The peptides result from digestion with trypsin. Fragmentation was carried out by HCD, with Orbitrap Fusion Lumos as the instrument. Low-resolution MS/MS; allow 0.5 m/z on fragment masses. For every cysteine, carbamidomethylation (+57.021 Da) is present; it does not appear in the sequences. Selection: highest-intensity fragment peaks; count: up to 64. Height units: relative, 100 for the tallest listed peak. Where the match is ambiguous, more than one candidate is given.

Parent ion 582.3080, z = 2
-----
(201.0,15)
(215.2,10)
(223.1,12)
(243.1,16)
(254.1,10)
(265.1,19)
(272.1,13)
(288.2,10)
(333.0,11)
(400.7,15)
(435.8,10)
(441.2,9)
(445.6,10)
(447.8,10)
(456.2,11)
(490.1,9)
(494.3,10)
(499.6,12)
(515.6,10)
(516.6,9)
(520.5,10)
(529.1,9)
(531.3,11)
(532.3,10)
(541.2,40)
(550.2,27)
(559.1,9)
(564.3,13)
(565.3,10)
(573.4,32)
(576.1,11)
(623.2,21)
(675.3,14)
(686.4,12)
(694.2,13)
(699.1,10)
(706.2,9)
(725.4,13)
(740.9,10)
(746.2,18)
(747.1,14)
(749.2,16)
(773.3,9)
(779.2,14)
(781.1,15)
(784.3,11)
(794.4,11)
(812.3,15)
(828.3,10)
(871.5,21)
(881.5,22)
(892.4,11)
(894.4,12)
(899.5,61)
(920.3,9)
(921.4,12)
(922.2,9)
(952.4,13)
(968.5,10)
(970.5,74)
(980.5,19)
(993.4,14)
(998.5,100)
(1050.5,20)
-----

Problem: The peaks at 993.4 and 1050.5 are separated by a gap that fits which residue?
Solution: The match is glycine (G): gap 57.1, residue mass 57.0.

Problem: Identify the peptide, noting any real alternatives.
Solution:
1. LGTIRPSSSVM(ox), probability 99%

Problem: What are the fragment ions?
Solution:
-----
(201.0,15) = ?
(215.2,10) = ?
(223.1,12) = ?
(243.1,16) = ?
(254.1,10) = b3-H2O
(265.1,19) = y2
(272.1,13) = b3
(288.2,10) = ?
(333.0,11) = ?
(400.7,15) = ?
(435.8,10) = ?
(441.2,9) = ?
(445.6,10) = ?
(447.8,10) = ?
(456.2,11) = ?
(490.1,9) = ?
(494.3,10) = ?
(499.6,12) = ?
(515.6,10) = ?
(516.6,9) = ?
(520.5,10) = ?
(529.1,9) = ?
(531.3,11) = ?
(532.3,10) = ?
(541.2,40) = b5
(550.2,27) = ?
(559.1,9) = ?
(564.3,13) = ?
(565.3,10) = ?
(573.4,32) = precursor-H2O 2+
(576.1,11) = ?
(623.2,21) = y6
(675.3,14) = ?
(686.4,12) = ?
(694.2,13) = ?
(699.1,10) = ?
(706.2,9) = ?
(725.4,13) = b7
(740.9,10) = ?
(746.2,18) = ?
(747.1,14) = ?
(749.2,16) = ?
(773.3,9) = ?
(779.2,14) = y7
(781.1,15) = ?
(784.3,11) = ?
(794.4,11) = b8-H2O
(812.3,15) = ?
(828.3,10) = ?
(871.5,21) = ?
(881.5,22) = b9-H2O
(892.4,11) = y8
(894.4,12) = ?
(899.5,61) = b9
(920.3,9) = ?
(921.4,12) = ?
(922.2,9) = ?
(952.4,13) = ?
(968.5,10) = ?
(970.5,74) = a10
(980.5,19) = b10-H2O
(993.4,14) = y9
(998.5,100) = b10
(1050.5,20) = y10
-----